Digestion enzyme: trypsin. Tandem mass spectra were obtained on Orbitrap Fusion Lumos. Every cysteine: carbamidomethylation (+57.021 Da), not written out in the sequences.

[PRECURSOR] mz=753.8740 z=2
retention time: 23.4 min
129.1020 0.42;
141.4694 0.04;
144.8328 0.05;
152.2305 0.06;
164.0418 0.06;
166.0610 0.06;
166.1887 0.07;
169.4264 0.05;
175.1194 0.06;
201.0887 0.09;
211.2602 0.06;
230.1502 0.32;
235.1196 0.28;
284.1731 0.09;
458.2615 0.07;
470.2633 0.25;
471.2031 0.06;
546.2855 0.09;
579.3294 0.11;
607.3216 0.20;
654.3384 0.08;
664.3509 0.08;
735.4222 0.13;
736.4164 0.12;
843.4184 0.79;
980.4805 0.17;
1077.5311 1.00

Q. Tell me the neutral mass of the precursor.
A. First m/z − 1.00728, then × 2: 1505.733 Da.

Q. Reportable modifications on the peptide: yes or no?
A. No reportable modification.

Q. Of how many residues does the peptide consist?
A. Its length is 13 residues.

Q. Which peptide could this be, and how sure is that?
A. AETKPHPAEGQWR
Reliability: 99%

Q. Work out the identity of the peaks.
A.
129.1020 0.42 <none>;
141.4694 0.04 <none>;
144.8328 0.05 <none>;
152.2305 0.06 <none>;
164.0418 0.06 <none>;
166.0610 0.06 <none>;
166.1887 0.07 <none>;
169.4264 0.05 <none>;
175.1194 0.06 <y1>;
201.0887 0.09 <b2>;
211.2602 0.06 <none>;
230.1502 0.32 <internal TK>;
235.1196 0.28 <internal PH>;
284.1731 0.09 <none>;
458.2615 0.07 <none>;
470.2633 0.25 <none>;
471.2031 0.06 <none>;
546.2855 0.09 <y4>;
579.3294 0.11 <none>;
607.3216 0.20 <none>;
654.3384 0.08 <none>;
664.3509 0.08 <b6>;
735.4222 0.13 <none>;
736.4164 0.12 <none>;
843.4184 0.79 <y7>;
980.4805 0.17 <y8>;
1077.5311 1.00 <y9>

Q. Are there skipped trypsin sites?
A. No site was missed.

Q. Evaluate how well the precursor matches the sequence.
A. Computed m/z 753.8760, giving -2.7 ppm error.